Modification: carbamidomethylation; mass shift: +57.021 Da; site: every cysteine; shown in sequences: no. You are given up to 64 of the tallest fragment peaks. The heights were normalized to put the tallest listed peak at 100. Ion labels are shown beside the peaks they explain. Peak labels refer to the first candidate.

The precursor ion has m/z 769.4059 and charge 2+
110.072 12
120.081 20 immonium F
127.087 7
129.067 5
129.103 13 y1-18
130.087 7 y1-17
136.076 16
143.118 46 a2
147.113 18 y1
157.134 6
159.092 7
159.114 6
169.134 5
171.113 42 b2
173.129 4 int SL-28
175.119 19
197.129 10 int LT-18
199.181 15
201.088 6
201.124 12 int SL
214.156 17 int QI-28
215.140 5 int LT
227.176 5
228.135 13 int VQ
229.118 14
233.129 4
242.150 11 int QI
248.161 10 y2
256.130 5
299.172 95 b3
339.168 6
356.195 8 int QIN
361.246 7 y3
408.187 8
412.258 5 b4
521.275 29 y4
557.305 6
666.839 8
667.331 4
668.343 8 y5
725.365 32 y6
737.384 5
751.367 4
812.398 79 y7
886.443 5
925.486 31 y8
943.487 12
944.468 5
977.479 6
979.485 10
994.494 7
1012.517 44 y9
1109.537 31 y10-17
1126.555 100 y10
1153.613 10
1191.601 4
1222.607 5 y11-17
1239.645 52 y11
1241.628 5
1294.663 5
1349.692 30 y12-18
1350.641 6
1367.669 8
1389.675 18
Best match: AVQINSLSGFCLTK (0.99)
Share of listed intensity explained: 74%
Bond coverage: 12 of 13
Protein: Adenylosuccinate synthetase (purA, A0A144JD77)
Location: 333-346
Residues whose order the peaks leave open: A1-V2

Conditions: The sample was sourced from Enterobacter cloacae. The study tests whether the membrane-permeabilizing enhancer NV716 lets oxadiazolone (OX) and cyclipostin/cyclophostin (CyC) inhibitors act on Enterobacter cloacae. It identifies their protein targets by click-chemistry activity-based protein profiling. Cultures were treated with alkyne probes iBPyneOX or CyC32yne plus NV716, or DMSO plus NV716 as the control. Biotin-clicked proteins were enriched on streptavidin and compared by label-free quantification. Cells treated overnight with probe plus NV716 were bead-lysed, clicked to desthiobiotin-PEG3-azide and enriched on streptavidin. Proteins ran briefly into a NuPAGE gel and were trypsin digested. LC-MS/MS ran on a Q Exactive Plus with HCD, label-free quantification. Sample details: strain: ATCC 23355; material: cell lysate; extract: streptavidin enrichment of click-labelled proteins. The proteins were cleaved with trypsin. Instrument used: Q Exactive Plus. Fragments with a clear isotope pattern were recalculated as singly charged ions.